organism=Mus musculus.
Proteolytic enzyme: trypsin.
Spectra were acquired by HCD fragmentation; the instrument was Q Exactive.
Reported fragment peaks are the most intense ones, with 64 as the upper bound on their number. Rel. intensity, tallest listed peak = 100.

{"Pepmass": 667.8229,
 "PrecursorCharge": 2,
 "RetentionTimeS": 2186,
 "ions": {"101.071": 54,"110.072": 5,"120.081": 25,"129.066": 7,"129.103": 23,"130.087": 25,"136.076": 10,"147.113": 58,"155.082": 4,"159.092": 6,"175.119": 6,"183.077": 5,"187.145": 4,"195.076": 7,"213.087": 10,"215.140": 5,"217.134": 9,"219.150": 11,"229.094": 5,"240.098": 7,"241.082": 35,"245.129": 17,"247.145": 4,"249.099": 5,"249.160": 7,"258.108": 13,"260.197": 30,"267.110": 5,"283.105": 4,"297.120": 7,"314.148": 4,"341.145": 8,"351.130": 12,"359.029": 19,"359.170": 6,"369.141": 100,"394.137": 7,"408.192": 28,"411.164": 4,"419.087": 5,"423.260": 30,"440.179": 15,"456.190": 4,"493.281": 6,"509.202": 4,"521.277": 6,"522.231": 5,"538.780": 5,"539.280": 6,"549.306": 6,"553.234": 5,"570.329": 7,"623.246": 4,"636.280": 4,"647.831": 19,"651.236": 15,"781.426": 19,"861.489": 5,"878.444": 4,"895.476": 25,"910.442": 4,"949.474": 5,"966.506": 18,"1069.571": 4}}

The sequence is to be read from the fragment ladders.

Since the precursor at m/z 667.8229 has charge 2+, its neutral mass is 1333.631 Da.

y series read C-terminus first; origin at water plus a proton (19.018):
y1 147.113: +128.095 = K
y2 260.197: +113.084 = L/I
y3 423.260: +163.063 = Y
y4 570.329: +147.069 = F
y6 781.426: +211.097 = a gap consistent with N + P
y7 895.476: +114.050 = N
y8 966.506: +71.030 = A
Taking the last y ion from MH+ leaves 368.13 = a gap, left open

b fragments, read from the N-terminus, starting with one proton (1.007):
b? 241.082: +240.075 = a gap, left open
b? 369.141: +128.059 = Q
b? 440.179: +71.038 = A

Together the steps give [240.075 Da]QAN[211.097 Da]FYLK, with each open stretch written as its mass. Each L may be isoleucine.

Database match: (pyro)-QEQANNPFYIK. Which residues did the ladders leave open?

(pyro)-QE weighs 240.075, for the gap of 240.075.
NP weighs 211.096, for the gap of 211.097.
Whole peptide: calculated 1333.630 Da, measured 1333.631.

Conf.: 99%
What each peak is: y1+ = 147.113, y2+ = 260.197, y3+ = 423.260, y4+ = 570.329, y6+ = 781.426, y7+ = 895.476, y8+ = 966.506, b2+ = 241.082, b3+ = 369.141, b4+ = 440.179, y1-H2O+ = 129.103, y1-NH3+ = 130.087, y7-NH3+ = 878.444, y8-NH3+ = 949.474, b3-H2O+ = 351.130, b6-NH3+ = 651.236, a2+ = 213.087, a3+ = 341.145, PF-CO internal = 217.134, NN internal = 229.094, EQ-H2O internal = 240.098, PF internal = 245.129, EQ internal = 258.108, QAN internal = 314.148, NPF internal = 359.170, PFY internal = 408.192, PFYI internal = 521.277, NPFY internal = 522.231, Imm-Q = 101.071, Imm-F = 120.081, Imm-Y = 136.076